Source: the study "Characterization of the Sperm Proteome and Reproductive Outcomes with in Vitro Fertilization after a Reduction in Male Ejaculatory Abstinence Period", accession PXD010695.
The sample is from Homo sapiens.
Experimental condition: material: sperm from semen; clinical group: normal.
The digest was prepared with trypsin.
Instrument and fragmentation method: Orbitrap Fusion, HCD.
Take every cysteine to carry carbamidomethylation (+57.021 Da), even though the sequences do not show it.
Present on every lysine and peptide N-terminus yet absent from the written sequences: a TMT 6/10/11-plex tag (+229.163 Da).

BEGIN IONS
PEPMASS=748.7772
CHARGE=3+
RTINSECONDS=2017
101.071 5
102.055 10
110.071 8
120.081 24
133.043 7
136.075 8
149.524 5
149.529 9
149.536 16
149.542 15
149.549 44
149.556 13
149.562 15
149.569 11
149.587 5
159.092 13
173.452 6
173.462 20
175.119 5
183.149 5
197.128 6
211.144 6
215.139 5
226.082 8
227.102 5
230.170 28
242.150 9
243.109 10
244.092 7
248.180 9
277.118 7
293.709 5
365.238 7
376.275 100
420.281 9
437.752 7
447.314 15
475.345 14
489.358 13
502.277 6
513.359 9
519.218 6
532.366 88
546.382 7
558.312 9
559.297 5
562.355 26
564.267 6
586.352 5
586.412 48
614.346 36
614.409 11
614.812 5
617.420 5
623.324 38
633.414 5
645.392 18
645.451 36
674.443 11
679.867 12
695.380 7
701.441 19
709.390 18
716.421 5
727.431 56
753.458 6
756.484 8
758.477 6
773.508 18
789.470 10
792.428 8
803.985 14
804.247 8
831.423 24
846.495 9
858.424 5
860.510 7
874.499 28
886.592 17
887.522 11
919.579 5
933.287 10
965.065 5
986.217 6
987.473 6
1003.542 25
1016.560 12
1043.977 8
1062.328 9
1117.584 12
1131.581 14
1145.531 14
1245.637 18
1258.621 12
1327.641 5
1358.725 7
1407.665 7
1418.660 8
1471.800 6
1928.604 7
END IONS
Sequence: NNGVLFENQLLQIGVK [very strong, 99%]
Modifications: only the fixed ones | Calculated monoisotopic mass: 2243.3043 Da | Intensity explained: 40% | Bonds covered: 12 of 15 | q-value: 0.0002 | Protein: AP-2 complex subunit alpha-1 (AP2A1, O95782) | Precursor neutral mass: 2243.310 Da
Marked peaks: 376.275 -> y1, 532.366 -> y3, 727.431 -> b5, 645.451 -> y4, 614.346 -> b4, 874.499 -> b6, 230.170 -> tag ion, 1003.542 -> b7, 120.081 -> imm. F, 773.508 -> y5, 1245.637 -> b9, 886.592 -> y6, 475.345 -> y2, 1117.584 -> b8, 102.055 -> imm. E, 756.484 -> y5-NH3, 1358.725 -> b10, 1471.800 -> b11, 519.218 -> FENQ internal, 101.071 -> imm. Q, 586.352 -> a4
Further peaks fit a co-eluting peptide: DLNCVPEIADTLGAVAK/3 at m/z 748.75, with 447.314 -> y2, 546.382 -> y3, 617.420 -> y4, 674.443 -> y5, 831.423 -> b5